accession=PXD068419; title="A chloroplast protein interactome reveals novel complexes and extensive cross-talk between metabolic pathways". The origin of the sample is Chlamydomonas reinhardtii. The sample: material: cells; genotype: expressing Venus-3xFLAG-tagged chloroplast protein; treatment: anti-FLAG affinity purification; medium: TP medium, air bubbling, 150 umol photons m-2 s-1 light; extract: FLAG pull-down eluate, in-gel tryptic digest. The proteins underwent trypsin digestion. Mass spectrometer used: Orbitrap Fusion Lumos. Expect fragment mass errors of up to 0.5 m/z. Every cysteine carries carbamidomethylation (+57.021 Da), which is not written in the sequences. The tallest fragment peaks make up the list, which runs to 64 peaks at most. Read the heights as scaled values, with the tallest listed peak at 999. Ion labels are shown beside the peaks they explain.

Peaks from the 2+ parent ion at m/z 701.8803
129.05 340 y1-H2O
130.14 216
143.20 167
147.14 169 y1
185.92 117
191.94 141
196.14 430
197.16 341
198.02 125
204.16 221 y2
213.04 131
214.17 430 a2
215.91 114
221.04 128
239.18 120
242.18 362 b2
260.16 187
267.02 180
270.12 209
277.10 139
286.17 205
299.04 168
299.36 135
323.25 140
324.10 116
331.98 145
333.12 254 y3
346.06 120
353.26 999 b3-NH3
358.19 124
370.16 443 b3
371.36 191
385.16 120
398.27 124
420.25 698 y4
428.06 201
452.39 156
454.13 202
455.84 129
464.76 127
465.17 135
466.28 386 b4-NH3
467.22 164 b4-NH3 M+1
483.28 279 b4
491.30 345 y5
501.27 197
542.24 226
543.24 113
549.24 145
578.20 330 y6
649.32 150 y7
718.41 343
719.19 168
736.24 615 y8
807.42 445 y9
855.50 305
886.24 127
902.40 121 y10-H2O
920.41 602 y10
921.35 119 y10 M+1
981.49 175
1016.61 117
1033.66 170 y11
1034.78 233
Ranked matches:
1. QLQILASASASEGK - very high
PTMs: none
Calculated monoisotopic mass: 1401.7464 Da
Share of listed intensity explained: 51%
Bonds covered: 12 of 13
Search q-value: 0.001
Precursor neutral mass: 1401.746 Da
Order not fixed by the main ion series: Q1-L2